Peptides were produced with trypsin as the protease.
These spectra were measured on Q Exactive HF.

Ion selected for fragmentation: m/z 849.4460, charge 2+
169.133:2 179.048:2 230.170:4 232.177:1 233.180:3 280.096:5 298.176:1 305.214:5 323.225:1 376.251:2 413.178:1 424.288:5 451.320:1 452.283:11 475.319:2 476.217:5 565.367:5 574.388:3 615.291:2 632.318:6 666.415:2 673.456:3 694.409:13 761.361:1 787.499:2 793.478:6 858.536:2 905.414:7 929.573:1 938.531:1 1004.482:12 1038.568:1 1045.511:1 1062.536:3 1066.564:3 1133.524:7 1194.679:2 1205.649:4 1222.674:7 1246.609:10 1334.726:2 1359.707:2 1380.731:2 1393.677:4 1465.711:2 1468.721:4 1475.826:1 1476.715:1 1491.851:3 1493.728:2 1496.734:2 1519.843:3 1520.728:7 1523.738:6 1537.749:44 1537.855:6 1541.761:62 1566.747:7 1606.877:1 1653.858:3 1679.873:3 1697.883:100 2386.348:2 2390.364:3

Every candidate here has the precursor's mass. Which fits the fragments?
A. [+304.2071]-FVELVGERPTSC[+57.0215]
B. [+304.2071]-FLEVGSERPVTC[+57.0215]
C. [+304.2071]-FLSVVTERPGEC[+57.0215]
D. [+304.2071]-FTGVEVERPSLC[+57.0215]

B, sequence [+304.2071]-FLEVGSERPVTC[+57.0215]. The b and y ions that match come to 6 for A, 16 for B, 6 for C and 9 for D.

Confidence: very strong, 99%
Marked peaks:
179.048: y1+
280.096: y2+
298.176: internal PVT
305.214: whole tag
424.288: a1+
452.283: b1+
476.217: y4+
565.367: b2+
615.291: y5-NH3+
632.318: y5+
666.415: a3+
694.409: b3+
761.361: y6+
793.478: b4+
905.414: y8+
1004.482: y9+
1066.564: b7+
1133.524: y10+
1194.679: a8+
1205.649: b8-NH3+
1222.674: b8+
1246.609: y11+
1491.851: a11+
1519.843: b11+
1697.883: prec+